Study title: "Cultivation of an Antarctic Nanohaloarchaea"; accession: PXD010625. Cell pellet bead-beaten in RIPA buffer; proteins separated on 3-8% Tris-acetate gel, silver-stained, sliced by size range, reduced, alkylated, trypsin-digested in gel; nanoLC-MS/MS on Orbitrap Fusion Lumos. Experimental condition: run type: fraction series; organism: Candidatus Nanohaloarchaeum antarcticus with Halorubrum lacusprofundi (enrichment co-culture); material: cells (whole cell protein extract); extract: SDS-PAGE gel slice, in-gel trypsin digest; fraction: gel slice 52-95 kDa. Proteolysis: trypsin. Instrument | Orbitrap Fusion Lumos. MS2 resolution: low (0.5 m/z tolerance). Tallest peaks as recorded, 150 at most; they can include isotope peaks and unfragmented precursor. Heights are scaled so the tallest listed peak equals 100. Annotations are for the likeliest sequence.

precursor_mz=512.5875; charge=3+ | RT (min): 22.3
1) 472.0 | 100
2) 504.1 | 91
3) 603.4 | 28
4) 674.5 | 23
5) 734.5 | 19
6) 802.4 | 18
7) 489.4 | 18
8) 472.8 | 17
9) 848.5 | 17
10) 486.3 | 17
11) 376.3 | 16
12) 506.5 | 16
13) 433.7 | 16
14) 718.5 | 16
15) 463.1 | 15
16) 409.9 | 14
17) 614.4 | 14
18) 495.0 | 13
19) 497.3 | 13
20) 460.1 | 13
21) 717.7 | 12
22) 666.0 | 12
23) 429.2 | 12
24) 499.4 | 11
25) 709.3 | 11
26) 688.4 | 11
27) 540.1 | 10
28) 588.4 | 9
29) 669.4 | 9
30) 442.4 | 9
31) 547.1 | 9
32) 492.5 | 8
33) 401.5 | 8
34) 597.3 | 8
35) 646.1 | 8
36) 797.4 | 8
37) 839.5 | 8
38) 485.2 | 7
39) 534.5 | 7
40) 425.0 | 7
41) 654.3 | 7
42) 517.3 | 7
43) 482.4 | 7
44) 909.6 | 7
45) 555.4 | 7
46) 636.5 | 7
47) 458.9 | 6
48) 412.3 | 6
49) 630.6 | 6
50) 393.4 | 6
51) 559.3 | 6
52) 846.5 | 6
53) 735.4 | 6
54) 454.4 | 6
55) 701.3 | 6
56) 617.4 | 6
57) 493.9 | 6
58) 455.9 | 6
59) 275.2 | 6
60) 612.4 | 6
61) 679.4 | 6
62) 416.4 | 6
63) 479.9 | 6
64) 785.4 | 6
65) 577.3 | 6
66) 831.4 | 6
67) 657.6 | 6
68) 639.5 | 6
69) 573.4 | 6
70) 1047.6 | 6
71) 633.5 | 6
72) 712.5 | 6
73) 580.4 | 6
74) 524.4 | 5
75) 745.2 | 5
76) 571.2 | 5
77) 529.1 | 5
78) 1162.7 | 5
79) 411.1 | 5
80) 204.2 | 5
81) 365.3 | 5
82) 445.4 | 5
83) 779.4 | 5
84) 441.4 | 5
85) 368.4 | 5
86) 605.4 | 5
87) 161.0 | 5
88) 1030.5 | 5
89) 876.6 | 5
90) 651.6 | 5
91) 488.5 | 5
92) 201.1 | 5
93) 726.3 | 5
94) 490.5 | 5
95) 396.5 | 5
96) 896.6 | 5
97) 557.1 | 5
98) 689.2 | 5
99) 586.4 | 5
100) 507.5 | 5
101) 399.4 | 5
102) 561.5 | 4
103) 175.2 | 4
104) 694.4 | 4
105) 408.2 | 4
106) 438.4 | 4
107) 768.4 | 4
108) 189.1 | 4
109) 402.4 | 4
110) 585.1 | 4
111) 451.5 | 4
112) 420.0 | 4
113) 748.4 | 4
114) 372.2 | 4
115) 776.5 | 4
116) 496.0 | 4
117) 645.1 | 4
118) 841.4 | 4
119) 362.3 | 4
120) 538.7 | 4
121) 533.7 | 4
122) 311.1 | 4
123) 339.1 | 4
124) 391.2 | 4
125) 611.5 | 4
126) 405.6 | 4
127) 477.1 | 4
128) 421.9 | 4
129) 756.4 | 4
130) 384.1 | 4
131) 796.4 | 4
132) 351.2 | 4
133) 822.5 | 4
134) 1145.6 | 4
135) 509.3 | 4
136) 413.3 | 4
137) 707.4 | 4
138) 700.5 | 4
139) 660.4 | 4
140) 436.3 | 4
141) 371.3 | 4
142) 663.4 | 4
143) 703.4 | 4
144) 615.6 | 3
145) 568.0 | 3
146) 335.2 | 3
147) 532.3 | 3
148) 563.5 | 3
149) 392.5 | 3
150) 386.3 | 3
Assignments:
mz,ion
204.2,y_2
275.2,y_3
376.3,y_4
489.4,y_5
490.5,y_5 M+1
603.4,y_6
674.5,y_13^2+
688.4,b_7
689.2,b_7 M+1
734.5,y_7
735.4,y_7 M+1
802.4,b_8
848.5,y_8
1162.7,y_11
Proposed sequence: TSGKDAQNMNITAGK
ID confidence: 0.99
Alternative assignments: none
Mods: none
Theoretical neutral mass: 1534.7410 Da
Mass error: -0.2 ppm
Cleavages seen: 9 of 14
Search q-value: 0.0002
Order taken from the database: T1-S2, G3-K4, D5-Q7, G14-K15